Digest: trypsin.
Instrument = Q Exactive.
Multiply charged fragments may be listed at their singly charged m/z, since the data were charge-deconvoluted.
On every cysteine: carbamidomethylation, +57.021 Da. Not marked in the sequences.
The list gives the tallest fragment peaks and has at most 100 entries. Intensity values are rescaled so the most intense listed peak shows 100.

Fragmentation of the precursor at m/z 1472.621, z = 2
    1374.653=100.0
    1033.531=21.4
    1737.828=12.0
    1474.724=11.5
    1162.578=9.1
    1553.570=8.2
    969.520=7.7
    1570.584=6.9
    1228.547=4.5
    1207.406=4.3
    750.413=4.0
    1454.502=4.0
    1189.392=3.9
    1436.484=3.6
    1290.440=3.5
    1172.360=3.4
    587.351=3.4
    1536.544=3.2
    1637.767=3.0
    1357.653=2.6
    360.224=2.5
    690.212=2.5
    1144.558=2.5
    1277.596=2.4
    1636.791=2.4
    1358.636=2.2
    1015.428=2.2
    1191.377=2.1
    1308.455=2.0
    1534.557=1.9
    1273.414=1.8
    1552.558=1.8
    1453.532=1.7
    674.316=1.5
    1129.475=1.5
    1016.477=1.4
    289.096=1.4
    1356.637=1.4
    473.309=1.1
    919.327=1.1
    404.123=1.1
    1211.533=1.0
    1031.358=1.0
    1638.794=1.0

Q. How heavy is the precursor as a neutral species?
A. Result 2943.227 Da; calc: (m/z − 1.00728) × 2.

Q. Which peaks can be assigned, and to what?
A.
mz,ion
360.224,y(3) +NVK
473.309,y(4) +I
587.351,y(5) +N
750.413,y(6) +Y
1033.531,y(9) +PGE
1162.578,y(10) +E
1277.596,y(11) +D
1374.653,y(12) +P
1636.791,y(14) +YV
1737.828,y(15) +T
289.096,b(2) +CQ
404.123,b(3) +D
690.212,b(6) +NGD
1207.406,b(11)
1308.455,b(12) +T
1570.584,b(14) +YV
1144.558,y(10)-H2O
1356.637,y(12)-H2O
1189.392,b(11)-H2O
1290.440,b(12)-H2O
1454.502,b(13)-NH3
1553.570,b(14)-NH3
674.316,PGEYNI internal

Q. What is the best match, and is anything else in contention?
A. CQDNGDGSCNVTYVPDEPGEYNINVK (99%)

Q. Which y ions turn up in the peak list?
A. y3, y4, y5, y6, y9, y10, y11, y12, y14 and y15.

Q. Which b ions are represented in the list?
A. b2, b3, b6, b11, b12 and b14.